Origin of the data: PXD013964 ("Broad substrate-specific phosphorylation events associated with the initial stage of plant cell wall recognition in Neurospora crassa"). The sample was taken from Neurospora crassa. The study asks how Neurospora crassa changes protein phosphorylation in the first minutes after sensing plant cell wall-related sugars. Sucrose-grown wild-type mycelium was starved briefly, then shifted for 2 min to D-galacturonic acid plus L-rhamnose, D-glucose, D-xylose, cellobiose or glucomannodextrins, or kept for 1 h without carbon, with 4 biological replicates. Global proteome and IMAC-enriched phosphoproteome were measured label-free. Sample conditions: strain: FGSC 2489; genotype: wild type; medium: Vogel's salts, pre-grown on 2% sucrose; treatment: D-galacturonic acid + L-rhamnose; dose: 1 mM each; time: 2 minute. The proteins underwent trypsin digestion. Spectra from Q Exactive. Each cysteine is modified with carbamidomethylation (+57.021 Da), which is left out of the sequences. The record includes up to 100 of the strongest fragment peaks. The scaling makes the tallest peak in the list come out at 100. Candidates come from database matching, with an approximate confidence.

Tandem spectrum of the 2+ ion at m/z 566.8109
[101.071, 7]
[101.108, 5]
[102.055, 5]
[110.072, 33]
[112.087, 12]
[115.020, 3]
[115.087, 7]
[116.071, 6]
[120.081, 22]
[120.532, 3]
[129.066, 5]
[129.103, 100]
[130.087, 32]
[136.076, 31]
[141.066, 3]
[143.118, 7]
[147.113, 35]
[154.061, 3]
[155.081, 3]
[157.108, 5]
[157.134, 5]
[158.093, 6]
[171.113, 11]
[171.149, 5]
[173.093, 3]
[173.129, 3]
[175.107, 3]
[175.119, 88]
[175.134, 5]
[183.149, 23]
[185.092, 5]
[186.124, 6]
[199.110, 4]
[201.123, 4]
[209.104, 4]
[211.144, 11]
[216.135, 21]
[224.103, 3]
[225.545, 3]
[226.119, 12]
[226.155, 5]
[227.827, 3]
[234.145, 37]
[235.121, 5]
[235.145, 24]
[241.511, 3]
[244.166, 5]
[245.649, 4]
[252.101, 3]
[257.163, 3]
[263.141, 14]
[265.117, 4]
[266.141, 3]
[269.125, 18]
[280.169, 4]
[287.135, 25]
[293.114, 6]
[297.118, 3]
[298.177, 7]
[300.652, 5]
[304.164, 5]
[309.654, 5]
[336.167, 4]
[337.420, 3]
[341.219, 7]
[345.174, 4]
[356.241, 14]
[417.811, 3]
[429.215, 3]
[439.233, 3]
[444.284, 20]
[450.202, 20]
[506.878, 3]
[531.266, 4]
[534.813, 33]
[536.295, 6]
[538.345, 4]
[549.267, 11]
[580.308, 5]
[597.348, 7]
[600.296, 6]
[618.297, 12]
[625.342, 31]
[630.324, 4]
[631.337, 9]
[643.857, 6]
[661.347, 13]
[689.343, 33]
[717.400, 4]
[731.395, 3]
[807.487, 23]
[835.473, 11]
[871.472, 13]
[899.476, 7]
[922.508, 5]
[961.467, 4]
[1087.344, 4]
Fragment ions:
| m/z | ion |
|---|---|
| 147.113 | y1 +K |
| 234.145 | y2 +S |
| 444.284 | y4 +PL |
| 531.266 | b4 |
| 618.297 | b5 +S |
| 309.654 | b5(2+) |
| 689.343 | b6 +A |
| 345.174 | b6(2+) |
| 899.476 | b8 +PL |
| 129.103 | y1-H2O |
| 130.087 | y1-NH3 |
| 216.135 | y2-H2O |
| 600.296 | b5-H2O |
| 300.652 | b5-H2O(2+) |
| 625.342 | b6-CH4SO |
| 336.167 | b6-H2O(2+) |
| 922.508 | b9-CH4SO |
| 356.241 | a3 |
| 661.347 | a6 |
| 534.813 | precursor-CH4SO(2+) |
| 298.177 | PLS internal |
| 101.108 | imm. K |
| 112.087 | imm. R-NH3 |
Proposed peptides:
- RNIM[Oxidation]SAPLSK | firm
Modifications: oxidation on M4 | Calculated monoisotopic mass: 1131.6070 Da | Error: +0.2 ppm | Backbone bonds with an ion: 5 of 9 | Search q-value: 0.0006 | Protein match: Ribosomal protein L26 (NCU03565, Q1K4V7) | Location: 28-37 | Residues whose order the peaks leave open: R1-M4, P7-L8